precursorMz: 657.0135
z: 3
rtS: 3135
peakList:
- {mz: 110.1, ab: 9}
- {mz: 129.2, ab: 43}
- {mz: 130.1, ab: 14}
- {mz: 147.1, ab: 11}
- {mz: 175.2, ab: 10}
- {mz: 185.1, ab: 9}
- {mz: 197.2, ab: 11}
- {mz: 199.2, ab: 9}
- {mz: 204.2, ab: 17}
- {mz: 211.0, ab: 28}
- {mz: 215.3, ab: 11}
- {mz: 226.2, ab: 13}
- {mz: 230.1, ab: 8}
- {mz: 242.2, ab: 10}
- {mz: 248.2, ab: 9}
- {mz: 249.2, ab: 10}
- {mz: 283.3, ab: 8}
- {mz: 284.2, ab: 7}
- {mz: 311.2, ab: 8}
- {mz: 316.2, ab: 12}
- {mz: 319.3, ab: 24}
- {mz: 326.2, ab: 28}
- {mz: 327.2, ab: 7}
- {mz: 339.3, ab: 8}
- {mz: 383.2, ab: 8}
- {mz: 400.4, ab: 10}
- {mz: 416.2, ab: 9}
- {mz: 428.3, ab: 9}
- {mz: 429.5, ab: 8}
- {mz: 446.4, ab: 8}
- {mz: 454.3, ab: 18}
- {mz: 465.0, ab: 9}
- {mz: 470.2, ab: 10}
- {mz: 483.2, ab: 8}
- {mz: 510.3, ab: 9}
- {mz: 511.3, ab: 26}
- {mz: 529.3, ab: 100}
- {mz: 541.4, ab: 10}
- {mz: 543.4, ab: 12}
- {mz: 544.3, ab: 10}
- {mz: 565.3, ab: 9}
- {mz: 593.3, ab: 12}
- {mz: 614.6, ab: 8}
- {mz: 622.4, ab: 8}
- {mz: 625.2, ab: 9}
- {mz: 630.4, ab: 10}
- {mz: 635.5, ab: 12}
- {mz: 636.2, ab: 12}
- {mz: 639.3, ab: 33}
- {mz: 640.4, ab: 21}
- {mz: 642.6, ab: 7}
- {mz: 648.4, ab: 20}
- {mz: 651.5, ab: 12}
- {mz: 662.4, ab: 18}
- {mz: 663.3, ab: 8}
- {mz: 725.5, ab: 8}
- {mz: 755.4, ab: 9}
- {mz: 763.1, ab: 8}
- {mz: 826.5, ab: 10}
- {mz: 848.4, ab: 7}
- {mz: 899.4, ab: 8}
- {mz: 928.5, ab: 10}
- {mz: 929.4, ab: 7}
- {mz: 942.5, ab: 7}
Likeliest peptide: KLGM[+15.9949]KPGEAIEHPW[+31.9898]VTK (prob. 0.85)
Modified residues: oxidation on M4 and dioxidation on W14 | Elemental formula: C88H141N23O26S | Monoisotopic mass: 1968.0139 Da | Error: +2.4 ppm | Explained intensity: 21% | Cleavages seen: 8 of 16 | Measured neutral mass: 1968.019 Da
Annotation: 110.1 -> immonium H; 129.2 -> y1-18; 147.1 -> y1; 230.1 -> y2-18; 242.2 -> b2; 248.2 -> y2; 283.3 -> y4(2+); 400.4 -> y6(2+); 446.4 -> b4; 465.0 -> b9(2+) or y7(2+); 565.3 -> y4; 614.6 -> y16(3+); 662.4 -> y5; 663.3 -> y5 isotope; 928.5 -> y7 or b9

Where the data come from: The specimen is from Salmonella phage SPN3US. The peptides come from proteins digested with trypsin. Data were collected on Orbitrap Fusion Lumos. Fragment m/z values are accurate only to about 0.5.